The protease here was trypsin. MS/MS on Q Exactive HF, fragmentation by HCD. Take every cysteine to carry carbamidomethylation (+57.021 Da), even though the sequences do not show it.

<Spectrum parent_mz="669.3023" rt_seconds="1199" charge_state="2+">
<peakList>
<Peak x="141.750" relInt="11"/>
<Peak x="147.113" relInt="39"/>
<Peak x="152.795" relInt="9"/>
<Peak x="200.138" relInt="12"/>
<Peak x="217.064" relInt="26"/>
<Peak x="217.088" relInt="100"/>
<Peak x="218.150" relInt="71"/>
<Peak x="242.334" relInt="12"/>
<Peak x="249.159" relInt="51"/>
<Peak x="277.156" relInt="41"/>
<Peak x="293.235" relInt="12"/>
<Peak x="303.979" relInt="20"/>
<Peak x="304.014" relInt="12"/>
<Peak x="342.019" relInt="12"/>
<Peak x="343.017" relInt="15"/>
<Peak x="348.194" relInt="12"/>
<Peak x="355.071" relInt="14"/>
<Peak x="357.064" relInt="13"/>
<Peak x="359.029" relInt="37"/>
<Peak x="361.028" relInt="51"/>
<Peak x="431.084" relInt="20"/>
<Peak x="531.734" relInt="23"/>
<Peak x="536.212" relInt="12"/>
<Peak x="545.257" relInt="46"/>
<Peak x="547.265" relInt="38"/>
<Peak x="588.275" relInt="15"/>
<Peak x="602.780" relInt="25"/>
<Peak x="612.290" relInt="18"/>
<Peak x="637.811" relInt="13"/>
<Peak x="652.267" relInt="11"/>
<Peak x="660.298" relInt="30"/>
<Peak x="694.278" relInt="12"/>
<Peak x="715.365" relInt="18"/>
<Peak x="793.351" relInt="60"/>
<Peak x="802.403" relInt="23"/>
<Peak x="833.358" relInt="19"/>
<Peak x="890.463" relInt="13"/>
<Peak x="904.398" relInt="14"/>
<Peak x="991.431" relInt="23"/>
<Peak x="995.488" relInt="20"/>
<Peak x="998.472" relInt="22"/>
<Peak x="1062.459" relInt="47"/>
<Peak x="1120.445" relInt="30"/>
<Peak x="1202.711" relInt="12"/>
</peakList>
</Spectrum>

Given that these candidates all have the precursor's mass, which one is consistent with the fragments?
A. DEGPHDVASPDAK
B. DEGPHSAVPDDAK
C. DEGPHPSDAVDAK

Chosen: B (DEGPHSAVPDDAK). In terms of matched b and y ions, the counts are 6 for A, 10 for B and 6 for C.

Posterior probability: 99%
Peak labels:
mz,ion
147.11,y1 +K
218.15,y2 +A
545.26,y5 +PDD
715.37,y7 +AV
802.40,y8 +S
547.27,y11^2+ +GPH
536.21,b5
694.28,b7 +SA
793.35,b8 +V
1120.45,b11 +PDD
200.14,y2-H2O
602.78,y12-H2O^2+
660.30,p-H2O^2+
Another precursor seems to contribute: YLASASTM(ox)DHAR [z=2] - b2 277.16, b3 348.19, y7 833.36, y8 904.40, y9 991.43, y10 1062.46